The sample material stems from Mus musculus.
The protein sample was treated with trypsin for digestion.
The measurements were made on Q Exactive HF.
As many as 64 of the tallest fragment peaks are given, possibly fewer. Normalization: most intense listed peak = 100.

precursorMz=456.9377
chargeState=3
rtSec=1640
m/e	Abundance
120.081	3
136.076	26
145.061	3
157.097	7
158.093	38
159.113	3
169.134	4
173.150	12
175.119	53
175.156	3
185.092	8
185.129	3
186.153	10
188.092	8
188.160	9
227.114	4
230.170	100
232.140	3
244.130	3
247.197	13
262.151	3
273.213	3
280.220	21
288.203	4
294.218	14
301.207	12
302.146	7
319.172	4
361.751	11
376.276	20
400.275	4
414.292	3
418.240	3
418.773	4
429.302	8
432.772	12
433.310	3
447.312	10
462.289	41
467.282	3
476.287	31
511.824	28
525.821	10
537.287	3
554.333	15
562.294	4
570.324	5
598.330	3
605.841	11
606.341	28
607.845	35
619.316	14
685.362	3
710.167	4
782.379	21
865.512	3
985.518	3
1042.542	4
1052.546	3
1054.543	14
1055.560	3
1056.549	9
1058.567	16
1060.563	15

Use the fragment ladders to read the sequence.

Charge 3+ and m/z 456.9377 put the neutral mass of the precursor at 1367.791 Da.

The y series goes from the C-terminus, and its starting value is water plus a proton (19.018):
y1 175.119: +156.101 = R
y2 262.151: +87.032 = S
y3 319.172: +57.021 = G
y4 418.240: +99.068 = V
y6 562.294: +144.054 = a gap (could be G + S, in either order)
y7 619.316: +57.022 = G
y8 782.379: +163.063 = Y
Remainder from the last y ion to MH+: 586.42 = K(+229.16) with the terminal +229.16

These singly charged ions give only part of the sequence: (+229.16)-K(+229.16)YG(144.054 Da)VGSR.

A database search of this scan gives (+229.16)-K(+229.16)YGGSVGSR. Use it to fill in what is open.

Gap 144.054 -> GS (144.053)
Calculated mass 1367.793 Da; observed 1367.791 Da.

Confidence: 99%
Fragment ions:
y(1) +R 175.119
y(2) +S 262.151
y(3) +G 319.172
y(4) +V 418.240
y(6) +GS 562.294
y(7) +G 619.316
y(8) +Y 782.379
b(1)^2 +(+229.16)-K(+229.16) 294.218
b(4)^2 +YGG 432.772
b(5)^2 +S 476.287
b(6)^2 +V 525.821
b(7)^2 +G 554.333
y(1)-NH3 158.093
y(3)-NH3 302.146
b(5)-H2O^2 467.282
GSV internal 244.130
Y immonium 136.076
cleaved tag 230.170